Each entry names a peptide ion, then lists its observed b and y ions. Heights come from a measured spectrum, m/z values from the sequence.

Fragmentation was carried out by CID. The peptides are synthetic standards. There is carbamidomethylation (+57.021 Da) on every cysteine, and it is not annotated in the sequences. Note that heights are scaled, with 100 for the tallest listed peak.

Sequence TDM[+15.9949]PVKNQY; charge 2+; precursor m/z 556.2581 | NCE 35
182.081 21 y1
217.082 6 b2
310.140 6 y2
364.117 30 b3
401.692 6 b7 2+
424.183 30 y3
448.221 76 y7 2+
461.170 3 b4
465.721 100 b8 2+
505.734 9 y8 2+
560.238 3 b5
651.346 6 y5
688.333 9 b6
748.399 70 y6
802.376 21 b7
895.434 9 y7
930.435 18 b8

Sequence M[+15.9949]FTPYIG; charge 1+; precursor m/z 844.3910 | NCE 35
295.111 6 b2
396.159 9 b3
449.239 61 y4
550.287 9 y5
656.275 19 b5
769.359 100 b6

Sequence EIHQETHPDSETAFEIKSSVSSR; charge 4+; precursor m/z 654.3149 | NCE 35
311.661 1 y6 2+
349.183 3 y3
363.165 2 b9 3+
375.709 7 y7 2+
380.193 3 b3
432.251 27 y8 2+
438.204 2 b7 2+
448.251 4 y4
468.872 2 b12 3+
480.916 2 y13 3+
486.730 1 b8 2+
496.772 2 y9 2+
508.251 2 b4
535.283 16 y5
541.574 3 b14 3+
544.244 2 b9 2+
570.306 3 y10 2+
580.620 100 y16 3+
587.760 1 b10 2+
605.825 2 y11 2+
622.315 64 y6
626.306 10 y17 3+
637.294 11 b5
659.989 8 y18 3+
693.992 3 b18 3+
702.805 14 b12 2+
720.870 14 y13 2+
738.342 4 b6
745.689 34 y20 3+
750.410 12 y7
764.386 16 y14 2+
791.375 24 y21 3+
811.858 4 b14 2+
814.047 2 b22 3+
821.900 8 y15 2+
829.070 4 y22 3+
863.495 3 y8
870.426 59 y16 2+
875.401 5 b7
876.379 18 b15 2+
932.921 4 b16 2+
938.955 1 y17 2+
992.537 1 y9

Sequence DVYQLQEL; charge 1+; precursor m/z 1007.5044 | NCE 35
378.166 3 b3
389.203 2 y3
502.287 7 y4
506.225 10 b4
619.309 39 b5
630.346 10 y5
747.367 22 b6
793.409 15 y6
876.410 100 b7
892.477 3 y7

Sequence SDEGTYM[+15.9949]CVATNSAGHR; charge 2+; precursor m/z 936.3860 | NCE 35
312.178 2 y2
369.199 22 y3
389.130 3 b4
407.202 3 y8 2+
440.236 8 y4
456.736 2 y9 2+
490.178 2 b5
527.268 23 y5
536.751 3 y10 2+
610.269 4 y11 2+
641.311 23 y6
653.241 6 b6
691.801 12 y12 2+
742.359 52 y7
770.835 41 y14 2+
800.277 9 b7
813.396 100 y8
835.357 92 y15 2+
892.870 5 y16 2+
912.465 28 y9
960.307 2 b8
1059.376 10 b9
1072.495 56 y10
1130.413 5 b10
1219.531 31 y11
1231.461 9 b11
1345.504 5 b12
1382.594 10 y12
1432.536 1 b13
1483.642 1 y13
1503.573 2 b14
1697.653 12 b16

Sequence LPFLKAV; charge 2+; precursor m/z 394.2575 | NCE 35
189.123 1 y2
211.144 9 b2
289.189 8 y5 2+
317.218 2 y3
337.715 100 y6 2+
358.213 2 b3
430.302 4 y4
577.371 28 y5
599.392 2 b5
670.429 2 b6
674.424 14 y6

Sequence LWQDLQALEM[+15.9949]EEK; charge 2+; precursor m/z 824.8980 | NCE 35
276.155 5 y2
300.171 21 b2
397.684 2 y6 2+
405.198 12 y3
428.229 16 b3
497.232 2 y8 2+
543.256 22 b4
552.233 43 y4
553.774 14 y9 2+
611.287 5 y10 2+
656.340 39 b5
675.316 57 y11 2+
681.276 80 y5
768.356 27 y12 2+
784.399 49 b6
794.360 100 y6
855.436 27 b7
865.397 98 y7
968.520 39 b8
993.456 65 y8
1097.563 26 b9
1106.540 32 y9
1221.567 45 y10
1244.598 9 b10
1349.625 46 y11
1373.641 8 b11
1502.683 21 b12

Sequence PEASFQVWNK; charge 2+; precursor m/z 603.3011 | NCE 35
227.103 30 b2
261.156 11 y2
298.140 20 b3
385.172 6 b4
447.235 36 y3
532.240 6 b5
546.303 20 y4
660.299 12 b6
674.362 18 y5
759.367 23 b7
821.430 22 y6
908.462 38 y7
945.446 11 b8
979.500 100 y8
1059.489 7 b9
1108.542 15 y9

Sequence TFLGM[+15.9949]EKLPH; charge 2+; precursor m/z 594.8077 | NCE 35
249.123 20 b2
253.130 44 y2
312.179 4 y5 2+
362.207 8 b3
366.214 12 y3
385.697 6 y6 2+
412.205 4 b7 2+
414.208 16 y7 2+
419.229 4 b4
468.747 4 b8 2+
470.750 100 y8 2+
494.309 20 y4
517.273 10 b9 2+
544.284 20 y9 2+
566.264 34 b5
623.351 12 y5
695.307 8 b6
770.387 10 y6
823.402 16 b7
827.408 46 y7
936.486 72 b8
940.492 30 y8
1033.539 92 b9

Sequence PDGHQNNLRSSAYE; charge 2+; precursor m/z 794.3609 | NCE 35
311.124 3 y2
407.167 7 b4
469.193 2 y4
516.752 7 b9 2+
535.226 7 b5
556.225 3 y5
560.268 2 b10 2+
591.281 3 y10 2+
603.784 13 b11 2+
639.303 29 b12 2+
649.269 6 b6
659.810 15 y11 2+
688.321 82 y12 2+
712.326 39 y6
720.834 100 b13 2+
745.835 17 y13 2+
763.312 19 b7
825.410 9 y7
876.396 9 b8
939.453 11 y8
1032.497 10 b9
1053.496 24 y9
1119.529 2 b10
1181.555 21 y10
1206.561 3 b11
1277.598 3 b12
1318.613 2 y11
1375.635 3 y12